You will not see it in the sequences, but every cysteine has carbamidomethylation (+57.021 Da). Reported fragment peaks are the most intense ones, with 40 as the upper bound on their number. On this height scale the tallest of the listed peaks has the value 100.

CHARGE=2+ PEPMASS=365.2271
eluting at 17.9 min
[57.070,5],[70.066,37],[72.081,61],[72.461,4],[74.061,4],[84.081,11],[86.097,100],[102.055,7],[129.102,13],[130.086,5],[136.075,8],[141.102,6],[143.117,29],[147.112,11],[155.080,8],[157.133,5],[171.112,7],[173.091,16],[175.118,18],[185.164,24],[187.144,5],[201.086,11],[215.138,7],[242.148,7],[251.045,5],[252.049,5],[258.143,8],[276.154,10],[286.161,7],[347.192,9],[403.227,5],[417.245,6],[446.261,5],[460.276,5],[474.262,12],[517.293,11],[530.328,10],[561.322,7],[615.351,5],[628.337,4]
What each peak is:
72.081 → imm. V
84.081 → imm. K-NH3
86.097 → imm. L/I
102.055 → imm. E
129.102 → y1-H2O
130.086 → y1-NH3
143.117 → int(GL-CO)
147.112 → y1
171.112 → int(GL)
185.164 → a2
242.148 → int(IAG)
258.143 → y2-H2O
276.154 → y2
446.261 → y4
517.293 → y5
Suggested sequence: VIAGLEK
Confidence in the match: 95%
Chemical formula: C33H60N8O10; Calculated mass: 728.4432 Da; Share of listed intensity explained: 59%; Protein match: ATP-dependent zinc metalloprotease FtsH (ftsH, A0A0K2GHB2); Position in protein: 397-403; Stretches of unproven order: V1-I2, G4-L5

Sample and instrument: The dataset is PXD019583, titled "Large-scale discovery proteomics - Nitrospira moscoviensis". organism=Nitrospira moscoviensis. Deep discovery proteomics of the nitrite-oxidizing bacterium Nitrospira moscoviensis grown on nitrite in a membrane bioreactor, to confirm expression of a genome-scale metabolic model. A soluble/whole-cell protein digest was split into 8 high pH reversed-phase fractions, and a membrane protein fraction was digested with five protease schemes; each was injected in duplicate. Experimental condition: run type: fraction series; strain: M-1; genome: NZ_CP011801.1; material: cells; medium: NOB mineral salts medium with nitrite; setting: membrane bioreactor, steady state; extract: soluble protein fraction, high pH reversed-phase fractionated; fraction: high pH fraction 8. The sample was digested using trypsin. The mass spectrometer was Q Exactive.